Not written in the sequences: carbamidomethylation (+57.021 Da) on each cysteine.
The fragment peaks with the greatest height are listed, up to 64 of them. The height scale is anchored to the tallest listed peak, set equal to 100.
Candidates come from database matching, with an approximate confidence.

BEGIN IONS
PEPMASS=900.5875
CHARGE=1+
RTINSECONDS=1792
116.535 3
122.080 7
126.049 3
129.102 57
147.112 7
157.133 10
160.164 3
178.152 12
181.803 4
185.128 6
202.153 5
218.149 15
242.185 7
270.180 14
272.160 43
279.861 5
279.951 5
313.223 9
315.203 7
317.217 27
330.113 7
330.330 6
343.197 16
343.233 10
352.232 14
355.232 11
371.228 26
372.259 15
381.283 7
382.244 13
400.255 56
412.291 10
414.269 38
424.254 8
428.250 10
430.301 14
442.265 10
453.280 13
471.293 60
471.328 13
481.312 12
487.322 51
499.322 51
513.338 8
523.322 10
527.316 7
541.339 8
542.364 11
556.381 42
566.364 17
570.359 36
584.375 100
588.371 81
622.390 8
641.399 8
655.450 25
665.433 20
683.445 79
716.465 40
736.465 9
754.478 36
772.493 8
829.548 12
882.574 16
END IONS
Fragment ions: y1+ 147.11; y2+ 218.15; y3+ 317.22; y4+ 430.30; y5+ 487.32; y6+ 588.37; y7+ 716.47; y8+ 829.55; b2+ 185.13; b3+ 313.22; b4+ 414.27; b5+ 471.29; b6+ 584.38; b7+ 683.45; b8+ 754.48; y1-H2O+ 129.10; y4-H2O+ 412.29; y6-H2O+ 570.36; b5-H2O+ 453.28; b6-H2O+ 566.36; b7-H2O+ 665.43; b8-H2O+ 736.47; a2+ 157.13; a6+ 556.38; a7+ 655.45; precursor-H2O+ 882.57; LK internal 242.19; GIV internal 270.18; TGI internal 272.16; LKT internal 343.23; TGIV internal 371.23; LKTG internal 400.26
Possible sequences:
1. ALKTGIVAK (near certain, 99%)
Mods: none
Chemical formula: C41H77N11O11
Monoisotopic mass: 899.5804 Da
Cleavages seen: 8 of 8
Source protein: Telomerase RNA component interacting RNase (TRIR, Q9BQ61)
Taxon: Homo sapiens
Precursor neutral mass: 899.580 Da
Stretches of unproven order: none

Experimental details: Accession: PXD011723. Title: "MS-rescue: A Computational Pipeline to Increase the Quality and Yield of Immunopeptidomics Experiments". The sample under study is from Homo sapiens. Recorded for this sample: strain: Jurkat; material: cells; health: T-cell acute lymphoblastic leukemia; treatment: lysis with sodium deoxycholate; dose: 0.25% (w/v); extract: HLA class I immunoprecipitation (W6/32); fraction: pooled odd fractions. The spectra come from peptides that were not subjected to protease digestion. The data come from Orbitrap Fusion Lumos.